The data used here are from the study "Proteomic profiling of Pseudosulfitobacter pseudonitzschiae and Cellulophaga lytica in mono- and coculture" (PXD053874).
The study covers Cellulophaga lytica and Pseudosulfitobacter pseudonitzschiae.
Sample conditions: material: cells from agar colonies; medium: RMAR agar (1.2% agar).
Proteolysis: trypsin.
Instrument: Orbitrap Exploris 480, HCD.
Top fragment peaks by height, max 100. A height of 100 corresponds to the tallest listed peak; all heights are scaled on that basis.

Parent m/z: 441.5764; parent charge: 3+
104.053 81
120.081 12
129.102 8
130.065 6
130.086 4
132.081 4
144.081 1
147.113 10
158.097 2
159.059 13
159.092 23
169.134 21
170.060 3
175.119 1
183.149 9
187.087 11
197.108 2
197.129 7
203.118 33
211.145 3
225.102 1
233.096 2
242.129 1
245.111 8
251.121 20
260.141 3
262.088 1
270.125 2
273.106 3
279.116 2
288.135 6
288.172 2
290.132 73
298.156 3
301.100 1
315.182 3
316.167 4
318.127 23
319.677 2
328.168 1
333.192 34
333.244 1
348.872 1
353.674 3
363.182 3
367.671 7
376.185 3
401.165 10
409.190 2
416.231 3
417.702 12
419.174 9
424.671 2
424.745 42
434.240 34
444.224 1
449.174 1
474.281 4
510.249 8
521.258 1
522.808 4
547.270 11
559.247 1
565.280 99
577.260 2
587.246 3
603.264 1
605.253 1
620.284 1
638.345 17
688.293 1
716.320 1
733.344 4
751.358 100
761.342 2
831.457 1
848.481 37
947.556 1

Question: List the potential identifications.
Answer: FMPVPIKFGMR
Probability: 99%

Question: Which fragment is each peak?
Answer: {"imm(M)": 104.053, "imm(F)": 120.081, "y1": 175.119, "a2": 251.121, "b2": 279.116, "y5^2": 319.677, "int. MPV": 328.168, "int. KFG": 333.192, "y9^3": 348.872, "y3": 363.182, "y7-NH3^2": 416.231, "y7^2": 424.745, "y8^2": 474.281, "y4": 510.249, "y9^2": 522.808, "y5": 638.345, "y7-NH3": 831.457, "y7": 848.481, "y8": 947.556}